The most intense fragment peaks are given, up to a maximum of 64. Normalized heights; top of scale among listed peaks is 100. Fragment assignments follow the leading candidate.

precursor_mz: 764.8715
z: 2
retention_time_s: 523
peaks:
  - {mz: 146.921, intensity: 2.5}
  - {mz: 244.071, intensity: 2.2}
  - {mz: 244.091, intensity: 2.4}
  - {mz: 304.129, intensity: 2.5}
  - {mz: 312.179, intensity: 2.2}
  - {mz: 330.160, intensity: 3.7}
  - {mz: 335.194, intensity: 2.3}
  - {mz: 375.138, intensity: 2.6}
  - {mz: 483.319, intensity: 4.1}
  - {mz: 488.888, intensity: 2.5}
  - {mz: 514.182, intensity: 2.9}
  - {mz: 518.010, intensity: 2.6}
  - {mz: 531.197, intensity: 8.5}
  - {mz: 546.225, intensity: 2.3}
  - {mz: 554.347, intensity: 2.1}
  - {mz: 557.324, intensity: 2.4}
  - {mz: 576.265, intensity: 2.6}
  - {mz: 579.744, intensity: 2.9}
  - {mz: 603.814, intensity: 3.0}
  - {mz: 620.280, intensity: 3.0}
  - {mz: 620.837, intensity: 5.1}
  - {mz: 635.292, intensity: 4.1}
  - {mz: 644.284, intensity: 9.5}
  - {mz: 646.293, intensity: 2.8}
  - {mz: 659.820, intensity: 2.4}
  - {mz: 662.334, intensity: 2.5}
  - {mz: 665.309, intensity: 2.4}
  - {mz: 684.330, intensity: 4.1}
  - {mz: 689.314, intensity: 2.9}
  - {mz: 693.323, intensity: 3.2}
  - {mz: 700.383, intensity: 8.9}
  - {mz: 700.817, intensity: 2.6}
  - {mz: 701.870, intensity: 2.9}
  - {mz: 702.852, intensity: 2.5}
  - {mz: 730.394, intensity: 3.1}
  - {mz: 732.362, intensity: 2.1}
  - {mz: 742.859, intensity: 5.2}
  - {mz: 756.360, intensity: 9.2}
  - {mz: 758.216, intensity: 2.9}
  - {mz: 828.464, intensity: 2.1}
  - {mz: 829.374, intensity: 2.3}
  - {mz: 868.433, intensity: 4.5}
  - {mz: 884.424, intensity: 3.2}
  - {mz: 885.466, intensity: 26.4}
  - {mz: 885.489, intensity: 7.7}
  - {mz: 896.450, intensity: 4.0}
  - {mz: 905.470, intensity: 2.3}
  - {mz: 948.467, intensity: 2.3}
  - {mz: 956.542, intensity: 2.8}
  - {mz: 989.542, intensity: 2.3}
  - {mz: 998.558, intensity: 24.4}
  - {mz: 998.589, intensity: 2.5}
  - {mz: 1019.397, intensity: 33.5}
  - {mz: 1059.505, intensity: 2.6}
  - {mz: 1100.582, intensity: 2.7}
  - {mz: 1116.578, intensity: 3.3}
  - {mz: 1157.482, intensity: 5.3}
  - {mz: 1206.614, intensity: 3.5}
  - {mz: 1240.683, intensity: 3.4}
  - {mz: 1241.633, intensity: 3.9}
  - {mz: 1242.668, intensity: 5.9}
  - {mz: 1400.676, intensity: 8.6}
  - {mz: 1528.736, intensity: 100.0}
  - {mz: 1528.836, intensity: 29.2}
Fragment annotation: y2 = 312.179, y5 = 700.383, y6 = 828.464, y7 = 885.466, y8 = 998.558, y10^2+ = 620.837, y11 = 1400.676, b4 = 531.197, b5 = 644.284, b7 = 829.374, y7-NH3 = 868.433, a3 = 375.138, prec-NH3^2+ = 756.360
ID: [Carbamidomethyl]-AC[Carbamidomethyl]NQLGQFLQHR [0.90]
Mass error: -5.3 ppm
Matched intensity: 27%
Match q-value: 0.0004
Measured neutral mass: 1527.728 Da

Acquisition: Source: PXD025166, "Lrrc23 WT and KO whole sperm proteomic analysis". Sample organism: Mus musculus. The sample: material: sperm; genotype: wild type; extract: urea lysate, trypsin digest. The peptides result from digestion with trypsin. Instrument = timsTOF Pro.